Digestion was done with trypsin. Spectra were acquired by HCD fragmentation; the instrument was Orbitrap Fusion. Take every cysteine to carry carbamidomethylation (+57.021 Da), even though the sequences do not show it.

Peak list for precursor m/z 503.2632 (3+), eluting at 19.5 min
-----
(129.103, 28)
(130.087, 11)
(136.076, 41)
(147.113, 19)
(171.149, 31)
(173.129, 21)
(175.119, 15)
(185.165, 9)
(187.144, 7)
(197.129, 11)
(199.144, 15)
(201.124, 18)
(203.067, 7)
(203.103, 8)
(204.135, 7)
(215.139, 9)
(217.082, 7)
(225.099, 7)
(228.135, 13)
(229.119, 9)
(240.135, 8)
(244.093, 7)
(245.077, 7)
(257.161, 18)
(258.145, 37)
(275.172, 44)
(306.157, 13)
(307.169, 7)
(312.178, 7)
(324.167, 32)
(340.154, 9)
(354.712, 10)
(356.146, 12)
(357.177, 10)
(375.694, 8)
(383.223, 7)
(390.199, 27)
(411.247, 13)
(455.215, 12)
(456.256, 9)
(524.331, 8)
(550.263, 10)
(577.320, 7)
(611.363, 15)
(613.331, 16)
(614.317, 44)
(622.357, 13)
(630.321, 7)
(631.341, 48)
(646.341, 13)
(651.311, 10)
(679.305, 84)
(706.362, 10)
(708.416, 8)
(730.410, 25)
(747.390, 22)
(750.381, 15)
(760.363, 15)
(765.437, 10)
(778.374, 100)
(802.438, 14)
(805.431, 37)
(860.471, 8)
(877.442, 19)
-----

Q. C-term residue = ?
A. K, that is, lysine.

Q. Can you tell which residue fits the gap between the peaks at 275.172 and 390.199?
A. The step is 115.027; aspartate (D) has residue mass 115.027 and matches it.

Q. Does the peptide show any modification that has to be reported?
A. No, there is none to report.

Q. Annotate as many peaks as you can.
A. y1-H2O = 129.10 | y1-NH3 = 130.09 | y1 = 147.11 | int VV-CO = 171.15 | int VV = 199.14 | int EV-CO = 201.12 | int SH = 225.10 | int VQ = 228.14 | int EV = 229.12 | int DQ = 244.09 | y2-H2O = 257.16 | y2-NH3 = 258.15 | y2 = 275.17 | b3-H2O = 306.16 | y5-H2O(2+) = 307.17 | b3 = 324.17 | b6(2+) = 340.15 | int PEE = 356.15 | int QLD = 357.18 | y3 = 390.20 | int PEEV = 455.22 | b5 = 550.26 | y5-H2O = 613.33 | y5-NH3 = 614.32 | y5 = 631.34 | a6 = 651.31 | b6 = 679.31 | y6 = 730.41 | a7 = 750.38 | b7-H2O = 760.36 | b7 = 778.37 | b8 = 877.44

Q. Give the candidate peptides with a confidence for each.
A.
1) VSHPEEVVQLDQK (99%)

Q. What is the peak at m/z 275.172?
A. The peak at m/z 275.172 comes from y2, that is, the last 2 residues (QK), charge 1+.

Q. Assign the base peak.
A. m/z: 778.374 | Ion: b7 | Description: the first 7 residues (VSHPEEV), charge 1+

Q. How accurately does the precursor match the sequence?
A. The theoretical m/z is 503.2632, which gives an error of 0.0 ppm.

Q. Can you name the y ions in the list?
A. y1, y2, y3, y5 and y6.